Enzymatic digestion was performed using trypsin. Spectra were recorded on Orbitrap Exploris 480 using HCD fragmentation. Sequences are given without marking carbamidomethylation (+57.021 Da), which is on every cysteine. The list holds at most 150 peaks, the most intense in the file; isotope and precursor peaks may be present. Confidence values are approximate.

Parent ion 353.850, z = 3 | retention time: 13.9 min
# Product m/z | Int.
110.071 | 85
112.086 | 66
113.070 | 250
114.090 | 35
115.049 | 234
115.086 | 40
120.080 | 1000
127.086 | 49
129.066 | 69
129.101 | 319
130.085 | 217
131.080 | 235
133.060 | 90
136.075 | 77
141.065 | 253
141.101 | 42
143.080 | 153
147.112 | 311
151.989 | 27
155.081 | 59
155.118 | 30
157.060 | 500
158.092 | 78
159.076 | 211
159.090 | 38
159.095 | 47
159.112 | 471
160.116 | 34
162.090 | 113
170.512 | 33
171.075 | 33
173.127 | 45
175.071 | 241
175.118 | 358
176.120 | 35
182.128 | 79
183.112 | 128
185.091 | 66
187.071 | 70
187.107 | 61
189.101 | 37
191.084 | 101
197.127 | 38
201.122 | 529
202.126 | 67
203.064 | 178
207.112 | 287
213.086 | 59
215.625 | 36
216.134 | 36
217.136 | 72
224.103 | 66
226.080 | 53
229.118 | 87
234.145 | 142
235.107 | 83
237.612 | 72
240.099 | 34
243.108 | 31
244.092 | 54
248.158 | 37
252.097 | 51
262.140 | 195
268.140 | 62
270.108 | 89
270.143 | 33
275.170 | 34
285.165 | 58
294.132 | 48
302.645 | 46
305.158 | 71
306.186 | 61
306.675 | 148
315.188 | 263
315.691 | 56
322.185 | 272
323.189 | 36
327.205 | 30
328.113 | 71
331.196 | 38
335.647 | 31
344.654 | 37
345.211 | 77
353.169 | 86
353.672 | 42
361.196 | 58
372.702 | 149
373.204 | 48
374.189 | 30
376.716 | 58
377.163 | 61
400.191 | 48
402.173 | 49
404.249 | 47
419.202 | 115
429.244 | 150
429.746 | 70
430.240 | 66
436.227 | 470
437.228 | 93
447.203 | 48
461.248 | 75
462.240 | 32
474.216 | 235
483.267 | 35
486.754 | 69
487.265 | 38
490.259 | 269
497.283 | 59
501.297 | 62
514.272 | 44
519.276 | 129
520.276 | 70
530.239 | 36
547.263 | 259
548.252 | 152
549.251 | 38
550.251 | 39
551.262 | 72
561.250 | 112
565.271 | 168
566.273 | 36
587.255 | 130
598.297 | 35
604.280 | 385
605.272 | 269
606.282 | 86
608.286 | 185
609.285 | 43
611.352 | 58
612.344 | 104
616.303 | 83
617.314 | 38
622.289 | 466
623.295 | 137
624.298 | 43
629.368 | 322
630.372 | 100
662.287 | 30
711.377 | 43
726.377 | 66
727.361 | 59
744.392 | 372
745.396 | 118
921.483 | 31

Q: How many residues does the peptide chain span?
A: It contains 9 residues.

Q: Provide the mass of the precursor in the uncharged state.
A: Taking the proton mass 1.00728 off the m/z and then multiplying by 3 gives 1058.528 Da.

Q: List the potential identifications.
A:
#1 SDLDQRPTK (secure, 99%)

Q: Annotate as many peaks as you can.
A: [(112.086, "Imm-R-NH3"), (129.101, "y1-H2O"), (130.085, "y1-NH3"), (147.112, "y1"), (175.071, "a2"), (203.064, "b2"), (248.158, "y2"), (306.186, "y5-H2O++"), (306.675, "y5-NH3++"), (315.188, "y5++"), (315.691, "y5++ isotope"), (327.205, "y3-H2O"), (345.211, "y3"), (372.702, "y6++"), (373.204, "y6++ isotope"), (429.244, "y7++"), (429.746, "y7++ isotope"), (486.754, "y8++"), (611.352, "y5-H2O"), (612.344, "y5-NH3"), (629.368, "y5"), (630.372, "y5 isotope"), (726.377, "y6-H2O"), (727.361, "y6-NH3"), (744.392, "y6"), (745.396, "y6 isotope")]

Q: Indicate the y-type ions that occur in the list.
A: y1, y2, y3, y5, y6, y7 and y8.

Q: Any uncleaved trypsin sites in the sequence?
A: No.